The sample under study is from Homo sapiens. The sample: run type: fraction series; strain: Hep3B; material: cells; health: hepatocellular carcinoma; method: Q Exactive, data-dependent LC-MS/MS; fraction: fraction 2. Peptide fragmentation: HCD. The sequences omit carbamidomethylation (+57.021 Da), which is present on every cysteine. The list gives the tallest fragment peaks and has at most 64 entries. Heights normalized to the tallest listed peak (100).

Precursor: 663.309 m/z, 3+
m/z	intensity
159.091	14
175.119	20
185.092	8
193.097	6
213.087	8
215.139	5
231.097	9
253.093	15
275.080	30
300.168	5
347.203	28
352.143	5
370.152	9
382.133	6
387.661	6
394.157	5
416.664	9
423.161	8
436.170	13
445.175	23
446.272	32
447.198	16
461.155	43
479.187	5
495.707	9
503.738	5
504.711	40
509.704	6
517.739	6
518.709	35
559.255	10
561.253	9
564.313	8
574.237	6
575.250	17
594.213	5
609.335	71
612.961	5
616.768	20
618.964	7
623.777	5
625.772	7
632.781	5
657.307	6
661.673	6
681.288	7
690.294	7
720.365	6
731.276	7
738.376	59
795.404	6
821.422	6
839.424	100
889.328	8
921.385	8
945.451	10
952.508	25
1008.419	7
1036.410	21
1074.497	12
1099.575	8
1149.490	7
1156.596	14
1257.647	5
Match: DPEHDHTGFLTEYVATR (near certain)
Mods: none
Explained intensity: 66%
Source protein: Mitogen-activated protein kinase 3 (MAPK3, P27361)
Residues: 192-208
Measured neutral mass: 1986.905 Da
Order not fixed by the main ion series: D1-P2, E3-H4, A15-T16
Identified fragments: y1+ at 175.119 | y3+ at 347.203 | y4+ at 446.272 | y5+ at 609.335 | y6+ at 738.376 | y7+ at 839.424 | y8+ at 952.508 | y9+ at 1099.575 | y10+ at 1156.596 | y11+ at 1257.647 | b2+ at 213.087 | b4+ at 479.187 | b5+ at 594.213 | b6+ at 731.276 | b7++ at 416.664 | b8++ at 445.175 | b9+ at 1036.410 | b9++ at 518.709 | b10+ at 1149.490 | b10++ at 575.250 | b11++ at 625.772 | b12++ at 690.294 | y6-H2O+ at 720.365 | b8-H2O++ at 436.170 | b9-H2O++ at 509.704 | b11-H2O++ at 616.768 | b12-H2O++ at 681.288 | a2+ at 185.092 | a9+ at 1008.419 | prec-H2O+++ at 657.307 | internal LT at 215.139 | internal TE at 231.097 | internal HD at 253.093 | internal EHD at 382.133 | internal TEY at 394.157